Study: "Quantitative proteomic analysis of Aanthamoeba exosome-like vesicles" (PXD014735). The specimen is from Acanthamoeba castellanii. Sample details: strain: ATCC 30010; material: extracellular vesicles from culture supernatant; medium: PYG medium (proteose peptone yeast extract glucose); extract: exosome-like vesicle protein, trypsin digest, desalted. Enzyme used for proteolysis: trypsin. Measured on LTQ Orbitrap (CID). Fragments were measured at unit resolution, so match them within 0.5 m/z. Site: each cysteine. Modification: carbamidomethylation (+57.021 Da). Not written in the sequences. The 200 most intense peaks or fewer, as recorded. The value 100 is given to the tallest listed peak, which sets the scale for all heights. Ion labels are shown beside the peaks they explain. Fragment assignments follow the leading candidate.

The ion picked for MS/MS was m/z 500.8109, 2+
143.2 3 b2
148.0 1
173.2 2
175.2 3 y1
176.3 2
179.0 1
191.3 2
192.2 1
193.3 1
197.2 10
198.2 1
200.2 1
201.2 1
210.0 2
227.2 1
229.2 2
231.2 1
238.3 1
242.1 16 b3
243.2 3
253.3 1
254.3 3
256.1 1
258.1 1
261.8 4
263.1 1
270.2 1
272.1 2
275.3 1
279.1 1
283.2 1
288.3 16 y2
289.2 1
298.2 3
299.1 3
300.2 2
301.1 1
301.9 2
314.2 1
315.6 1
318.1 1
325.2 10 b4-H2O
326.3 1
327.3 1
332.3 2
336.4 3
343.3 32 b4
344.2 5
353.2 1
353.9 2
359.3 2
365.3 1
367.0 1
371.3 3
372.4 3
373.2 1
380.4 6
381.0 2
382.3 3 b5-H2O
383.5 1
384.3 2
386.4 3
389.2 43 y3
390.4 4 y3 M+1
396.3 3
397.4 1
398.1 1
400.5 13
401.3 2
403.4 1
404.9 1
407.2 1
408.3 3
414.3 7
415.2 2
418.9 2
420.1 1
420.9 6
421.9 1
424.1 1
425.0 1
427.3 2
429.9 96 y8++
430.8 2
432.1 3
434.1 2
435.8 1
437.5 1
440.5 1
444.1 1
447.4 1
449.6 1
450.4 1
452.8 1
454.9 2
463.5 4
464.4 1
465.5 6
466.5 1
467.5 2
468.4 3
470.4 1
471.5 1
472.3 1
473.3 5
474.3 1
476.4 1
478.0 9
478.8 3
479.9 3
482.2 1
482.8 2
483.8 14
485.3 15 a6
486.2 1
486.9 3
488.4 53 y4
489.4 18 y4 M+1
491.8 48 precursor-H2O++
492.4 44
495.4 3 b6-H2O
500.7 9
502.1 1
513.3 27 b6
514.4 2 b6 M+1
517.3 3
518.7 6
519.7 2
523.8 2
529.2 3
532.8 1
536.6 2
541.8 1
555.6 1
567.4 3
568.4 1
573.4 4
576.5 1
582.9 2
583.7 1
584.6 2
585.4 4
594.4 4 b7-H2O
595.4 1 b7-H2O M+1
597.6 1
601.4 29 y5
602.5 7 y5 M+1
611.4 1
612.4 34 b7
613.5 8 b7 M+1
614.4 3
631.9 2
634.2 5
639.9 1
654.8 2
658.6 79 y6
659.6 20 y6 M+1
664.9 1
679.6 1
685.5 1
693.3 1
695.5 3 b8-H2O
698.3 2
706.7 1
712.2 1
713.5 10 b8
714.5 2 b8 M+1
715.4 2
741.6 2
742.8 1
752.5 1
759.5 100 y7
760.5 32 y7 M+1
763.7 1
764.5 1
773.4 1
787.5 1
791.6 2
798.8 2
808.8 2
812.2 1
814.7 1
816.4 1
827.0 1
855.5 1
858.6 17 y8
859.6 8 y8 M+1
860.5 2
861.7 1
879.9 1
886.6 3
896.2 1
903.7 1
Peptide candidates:
- AAVTGLVTLR	99%
Modifications: none | Calculated monoisotopic mass: 999.6077 Da | Error: -0.4 ppm | Cleavages seen: 8 of 9 | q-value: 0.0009 | Species: Acanthamoeba castellanii | Observed mass: 999.607 Da | Order taken from the database: none